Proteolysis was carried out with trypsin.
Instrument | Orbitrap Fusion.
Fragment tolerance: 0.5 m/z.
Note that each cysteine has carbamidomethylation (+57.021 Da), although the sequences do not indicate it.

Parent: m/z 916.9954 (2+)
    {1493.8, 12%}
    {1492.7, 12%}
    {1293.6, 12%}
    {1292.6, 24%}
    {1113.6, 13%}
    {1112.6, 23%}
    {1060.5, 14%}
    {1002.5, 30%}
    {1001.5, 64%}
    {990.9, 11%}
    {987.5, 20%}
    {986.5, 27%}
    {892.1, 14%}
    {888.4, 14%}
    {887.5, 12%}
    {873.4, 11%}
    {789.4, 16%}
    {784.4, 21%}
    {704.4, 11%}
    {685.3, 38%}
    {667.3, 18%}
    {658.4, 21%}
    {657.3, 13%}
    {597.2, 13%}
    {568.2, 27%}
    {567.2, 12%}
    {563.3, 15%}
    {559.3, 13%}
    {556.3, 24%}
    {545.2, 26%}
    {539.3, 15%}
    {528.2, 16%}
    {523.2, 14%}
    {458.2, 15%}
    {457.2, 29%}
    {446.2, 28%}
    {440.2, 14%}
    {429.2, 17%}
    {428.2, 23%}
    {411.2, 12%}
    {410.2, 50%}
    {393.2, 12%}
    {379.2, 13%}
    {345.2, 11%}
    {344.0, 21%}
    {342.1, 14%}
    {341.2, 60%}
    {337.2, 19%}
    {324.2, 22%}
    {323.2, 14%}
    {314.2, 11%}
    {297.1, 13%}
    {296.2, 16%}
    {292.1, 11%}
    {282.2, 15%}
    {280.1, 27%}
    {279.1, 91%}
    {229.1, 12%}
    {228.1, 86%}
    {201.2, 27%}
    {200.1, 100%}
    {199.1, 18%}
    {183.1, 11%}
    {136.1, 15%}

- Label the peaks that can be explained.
  446.2  y4
545.2  y5
658.4  y6
789.4  y7
1001.5  y9
1292.6  y11
1492.7  y13
228.1  b2
341.2  b3
428.2  b4
704.4  b6
887.5  y8-NH3
1112.6  y10-NH3
323.2  b3-H2O
324.2  b3-NH3
410.2  b4-H2O
523.2  b5-H2O
200.1  a2
136.1  imm Y
1002.5  y9 13C
1113.6  y10-NH3 13C
1293.6  y11 13C
1493.8  y13 13C

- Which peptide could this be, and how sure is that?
  NLISIYQPDMLVEVAK (prob. 0.99)

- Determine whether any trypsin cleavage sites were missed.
  Missed sites: 0.

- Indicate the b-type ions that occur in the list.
  b2, b3, b4 and b6.